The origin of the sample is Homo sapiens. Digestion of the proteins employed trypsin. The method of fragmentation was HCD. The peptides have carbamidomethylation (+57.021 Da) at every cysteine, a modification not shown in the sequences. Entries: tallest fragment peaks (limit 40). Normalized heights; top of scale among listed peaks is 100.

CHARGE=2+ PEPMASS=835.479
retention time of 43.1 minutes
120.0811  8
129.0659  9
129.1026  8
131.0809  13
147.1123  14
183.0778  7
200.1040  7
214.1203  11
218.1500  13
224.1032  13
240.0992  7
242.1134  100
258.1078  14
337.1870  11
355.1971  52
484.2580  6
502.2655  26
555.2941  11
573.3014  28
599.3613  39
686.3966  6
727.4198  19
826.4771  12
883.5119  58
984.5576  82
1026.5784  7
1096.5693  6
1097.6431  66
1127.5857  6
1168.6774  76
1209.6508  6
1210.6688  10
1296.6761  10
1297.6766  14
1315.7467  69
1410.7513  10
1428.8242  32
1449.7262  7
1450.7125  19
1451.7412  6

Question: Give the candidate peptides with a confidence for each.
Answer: [Acetyl]-AQLFALTGVQPARQK (0.99)

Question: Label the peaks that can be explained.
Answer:
- 120.08: Imm-F
- 129.10: y1-H2O
- 147.11: y1
- 214.12: a2
- 224.10: b2-H2O
- 242.11: b2
- 337.19: b3-H2O
- 355.20: b3
- 484.26: b4-H2O
- 502.27: b4
- 555.29: b5-H2O
- 573.30: b5
- 599.36: y5
- 727.42: y6
- 883.51: y8
- 984.56: y9
- 1097.64: y10
- 1168.68: y11
- 1315.75: y12
- 1428.82: y13